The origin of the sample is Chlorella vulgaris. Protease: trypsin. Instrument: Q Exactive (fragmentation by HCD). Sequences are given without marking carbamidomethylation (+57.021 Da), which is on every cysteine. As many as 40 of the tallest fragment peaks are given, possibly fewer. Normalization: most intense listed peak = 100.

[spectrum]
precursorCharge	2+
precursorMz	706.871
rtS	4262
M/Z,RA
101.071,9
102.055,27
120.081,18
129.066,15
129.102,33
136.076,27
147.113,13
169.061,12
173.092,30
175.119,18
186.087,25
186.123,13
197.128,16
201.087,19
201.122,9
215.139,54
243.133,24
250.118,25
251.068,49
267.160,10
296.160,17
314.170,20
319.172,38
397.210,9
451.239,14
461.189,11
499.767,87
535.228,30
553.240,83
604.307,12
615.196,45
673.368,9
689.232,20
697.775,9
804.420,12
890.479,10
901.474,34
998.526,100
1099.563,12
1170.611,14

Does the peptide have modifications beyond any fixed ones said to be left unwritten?
No.

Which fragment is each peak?
102.055 a1+
173.092 int(AT)
175.119 y1+
201.122 int(SI)
215.139 a2+
243.133 b2+
296.160 b3-H2O+
314.170 b3+
319.172 y3+
397.210 b4-H2O+
451.239 y9++
499.767 y10++
604.307 y6+
804.420 y8+
901.474 y9+
998.526 y10+
1170.611 y12+

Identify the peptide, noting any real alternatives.
EIATPPSIAVDGSR
Reliability: 99%

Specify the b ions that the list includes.
b2 and b3.

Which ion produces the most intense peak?
The peak at m/z 998.526 comes from y10+, that is, the last 10 residues (PPSIAVDGSR), charge 1+.

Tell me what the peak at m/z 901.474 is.
The ion observed at m/z 901.474 is y9+. It represents the last 9 residues (PSIAVDGSR), charge 1+.